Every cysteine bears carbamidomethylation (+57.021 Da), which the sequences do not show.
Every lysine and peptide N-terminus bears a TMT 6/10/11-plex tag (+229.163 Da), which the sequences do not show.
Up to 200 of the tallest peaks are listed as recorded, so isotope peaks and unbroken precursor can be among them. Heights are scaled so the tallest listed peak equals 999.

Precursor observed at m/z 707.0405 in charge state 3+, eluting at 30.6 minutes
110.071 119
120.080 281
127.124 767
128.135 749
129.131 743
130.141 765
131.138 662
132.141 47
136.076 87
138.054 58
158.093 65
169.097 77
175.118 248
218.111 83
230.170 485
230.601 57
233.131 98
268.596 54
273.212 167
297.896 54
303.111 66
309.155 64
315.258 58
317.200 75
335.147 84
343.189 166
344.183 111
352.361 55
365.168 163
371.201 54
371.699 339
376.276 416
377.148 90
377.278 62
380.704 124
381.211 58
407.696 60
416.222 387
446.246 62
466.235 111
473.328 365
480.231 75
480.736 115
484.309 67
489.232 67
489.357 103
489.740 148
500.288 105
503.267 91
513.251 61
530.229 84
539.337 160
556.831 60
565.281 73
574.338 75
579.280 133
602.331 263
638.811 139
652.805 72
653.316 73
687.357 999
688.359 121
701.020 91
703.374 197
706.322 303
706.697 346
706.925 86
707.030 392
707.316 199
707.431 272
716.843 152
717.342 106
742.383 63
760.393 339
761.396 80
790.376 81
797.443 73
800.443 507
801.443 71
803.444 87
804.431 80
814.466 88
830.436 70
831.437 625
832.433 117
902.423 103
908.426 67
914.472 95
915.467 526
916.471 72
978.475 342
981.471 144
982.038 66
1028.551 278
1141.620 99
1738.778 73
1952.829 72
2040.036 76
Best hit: ESGVTGAM[Oxidation]LLDLPACALR - secure
PTMs: oxidation on M8; Elemental formula: C87[13C]4H156N23[15N]O29S2; Theoretical neutral mass: 2118.1016 Da; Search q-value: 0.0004; Organism: Gallus gallus; Measured neutral mass: 2118.100 Da; Order taken from the database: E1-S2, P13-L17
Peak identities: 175.12 y1+, 687.36 y6+, 344.18 y6++, 800.44 y7+, 915.47 y8+, 1028.55 y9+, 1141.62 y10+, 446.25 b2+, 503.27 b3+, 602.33 b4+, 703.37 b5+, 760.39 b6+, 831.44 b7+, 978.48 b8+, 158.09 y1-NH3+, 742.38 b6-H2O+, 914.47 b8-CH4SO+, 574.34 a4+, 803.44 a7+, 303.11 internal ACA, 377.15 internal TGAM[Oxidation], 489.23 internal M[Oxidation]LLD, 230.17 tag ion, 127.12 tag reporter, 128.14 tag reporter, 129.13 tag reporter, 130.14 tag reporter, 131.14 tag reporter, 132.14 tag reporter isotope, 688.36 y6+ isotope, 761.40 b6+ isotope, 801.44 y7+ isotope, 832.43 b7+ isotope, 916.47 y8+ isotope

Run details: The sample originates from Gallus gallus. Conditions of this sample: strain: specific-pathogen-free chicken; material: bursa of Fabricius; fraction: 5. Protease for the digest: trypsin. Which instrument and fragmentation? Q Exactive Plus and HCD.